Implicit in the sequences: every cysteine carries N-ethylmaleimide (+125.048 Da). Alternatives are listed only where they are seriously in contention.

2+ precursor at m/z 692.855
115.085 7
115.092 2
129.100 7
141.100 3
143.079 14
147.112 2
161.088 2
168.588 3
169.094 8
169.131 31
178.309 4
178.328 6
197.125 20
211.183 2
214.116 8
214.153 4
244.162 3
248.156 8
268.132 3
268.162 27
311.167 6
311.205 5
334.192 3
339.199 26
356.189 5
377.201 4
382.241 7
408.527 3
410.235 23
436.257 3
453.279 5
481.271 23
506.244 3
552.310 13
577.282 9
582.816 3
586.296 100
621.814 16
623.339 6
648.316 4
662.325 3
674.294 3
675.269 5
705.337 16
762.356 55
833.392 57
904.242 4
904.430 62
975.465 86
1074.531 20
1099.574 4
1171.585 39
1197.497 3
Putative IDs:
1. AAAPVAAAGGAAEETK	0.99
PTMs: none
Formula: C58H97N17O22
Calculated mass: 1383.6994 Da
Share of listed intensity explained: 91%
Cleavages seen: 14 of 15
Precursor neutral mass: 1383.695 Da
Termini: one end was not made by the enzyme
Order not fixed by the main ion series: none
Annotation:
115.09 → a2
129.10 → y1-H2O
141.10 → internal AP-CO
143.08 → b2
147.11 → y1
169.09 → internal AP
169.13 → internal PV-CO
197.13 → internal PV
214.12 → b3
248.16 → y2
268.16 → internal APV
311.17 → b4
339.20 → internal AAPV
377.20 → y3
382.24 → a5
410.24 → b5
453.28 → a6
481.27 → b6
506.24 → y4
552.31 → b7
577.28 → y5
586.30 → y13²⁺
621.81 → y14²⁺
623.34 → b8
648.32 → y6
705.34 → y7
762.36 → y8
833.39 → y9
904.43 → y10
975.47 → y11
1074.53 → y12
1171.59 → y13

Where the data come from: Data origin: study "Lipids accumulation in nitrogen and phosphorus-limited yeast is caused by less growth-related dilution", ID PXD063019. Species in the dataset: Yarrowia lipolytica and Rhodotorula toruloides. Experimental condition: strain: IFO0880; material: cells; method: label-free data-dependent acquisition, Orbitrap Fusion Lumos. Protease: trypsin. Fragmented by HCD.